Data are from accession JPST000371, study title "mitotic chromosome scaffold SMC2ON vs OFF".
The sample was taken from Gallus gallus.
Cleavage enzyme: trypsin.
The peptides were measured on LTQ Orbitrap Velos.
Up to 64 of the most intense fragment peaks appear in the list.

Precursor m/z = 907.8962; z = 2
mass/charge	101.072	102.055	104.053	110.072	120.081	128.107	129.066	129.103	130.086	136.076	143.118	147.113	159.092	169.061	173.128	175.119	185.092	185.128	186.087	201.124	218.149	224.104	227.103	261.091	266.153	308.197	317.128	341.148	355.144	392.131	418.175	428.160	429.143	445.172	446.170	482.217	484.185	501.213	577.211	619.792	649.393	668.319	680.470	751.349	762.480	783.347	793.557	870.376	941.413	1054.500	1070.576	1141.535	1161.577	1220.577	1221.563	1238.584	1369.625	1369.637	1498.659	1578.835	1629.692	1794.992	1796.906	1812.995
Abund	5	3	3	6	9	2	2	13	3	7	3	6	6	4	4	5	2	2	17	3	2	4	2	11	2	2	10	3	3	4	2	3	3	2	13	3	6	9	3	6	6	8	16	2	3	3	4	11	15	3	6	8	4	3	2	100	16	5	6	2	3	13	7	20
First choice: GQMEMPSLASDSVC[Carbamidomethyl]FR
ID confidence: 99%
Alternatives: none
Mods: carbamidomethylation on C14 | Molecular formula: C74H119N21O26S3 | Calculated mass: 1813.7797 Da | Backbone bonds with an ion: 12 of 15 | Protein match: SON DNA and RNA binding protein (SON, A0A8V0YE42) | Location: 732-747 | Taxon: Gallus gallus | Residues the ladder does not order: G1-Q2, S12-V13, C14-F15
Ion assignments: 175.119 -> y1; 482.217 -> y3; 668.319 -> y5; 783.347 -> y6; 870.376 -> y7; 941.413 -> y8; 1054.500 -> y9; 1141.535 -> y10; 1238.584 -> y11; 619.792 -> y11^2; 1369.625 -> y12; 1498.659 -> y13; 186.087 -> b2; 317.128 -> b3; 446.170 -> b4; 577.211 -> b5; 1220.577 -> y11-H2O; 1221.563 -> y11-NH3; 169.061 -> b2-NH3; 428.160 -> b4-H2O; 429.143 -> b4-NH3; 418.175 -> a4; 173.128 -> internal-SL-CO; 185.092 -> internal-PS; 185.128 -> internal-LA; 201.124 -> internal-SL; 261.091 -> internal-ME; 392.131 -> internal-MEM; 445.172 -> internal-EMPS; 101.072 -> imm. Q; 102.055 -> imm. E; 104.053 -> imm. M; 120.081 -> imm. F